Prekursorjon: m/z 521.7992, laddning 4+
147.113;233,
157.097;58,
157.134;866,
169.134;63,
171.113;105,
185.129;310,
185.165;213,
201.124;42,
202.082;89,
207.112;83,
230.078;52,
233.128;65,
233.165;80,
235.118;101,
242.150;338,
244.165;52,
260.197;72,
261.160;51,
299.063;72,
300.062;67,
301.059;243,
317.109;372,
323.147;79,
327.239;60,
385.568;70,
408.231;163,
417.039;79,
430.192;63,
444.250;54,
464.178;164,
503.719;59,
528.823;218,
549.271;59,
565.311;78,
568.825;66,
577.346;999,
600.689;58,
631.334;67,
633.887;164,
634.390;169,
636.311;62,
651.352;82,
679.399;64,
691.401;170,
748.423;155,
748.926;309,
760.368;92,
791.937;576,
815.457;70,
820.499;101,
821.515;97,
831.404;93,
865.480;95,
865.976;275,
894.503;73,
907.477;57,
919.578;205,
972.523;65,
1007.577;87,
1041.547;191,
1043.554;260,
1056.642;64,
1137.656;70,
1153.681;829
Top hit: ALGLFSNDIPHVVRFSALK
Probability correct: 0.99
Mods: none
Theoretical neutral mass: 2083.1578 Da
Intensity explained: 65%
Bonds covered: 13 of 18
Source protein: WD repeat-containing protein 36 (WDR36, Q8NI36)
Taxon: Homo sapiens
Order not shown by the fragments: A1-L2, V13-A17
Peak identities: 147.113 -> y1; 260.197 -> y2; 820.499 -> y7; 919.578 -> y8; 1056.642 -> y9; 528.823 -> y9++; 1153.681 -> y10; 577.346 -> y10++; 633.887 -> y11++; 691.401 -> y12++; 748.423 -> y13++; 791.937 -> y14++; 865.480 -> y15++; 185.129 -> b2; 242.150 -> b3; 201.124 -> y4-NH3++; 568.825 -> y10-NH3++; 157.134 -> a2; 171.113 -> int(LG); 202.082 -> int(SN); 230.078 -> int(ND); 233.165 -> int(LF-CO); 235.118 -> int(PH); 261.160 -> int(LF); 317.109 -> int(SND); 430.192 -> int(SNDI); 464.178 -> int(FSND); 634.390 -> y11++ 13C

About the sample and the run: Sample origin: Homo sapiens. Conditions of this sample: strain: U2OS; treatment: hydroxyurea; time: 24 h; extract: His10-SUMO-2 conjugate purification (denaturing). Proteins were subjected to digestion with trypsin. Which fragmentation method? HCD.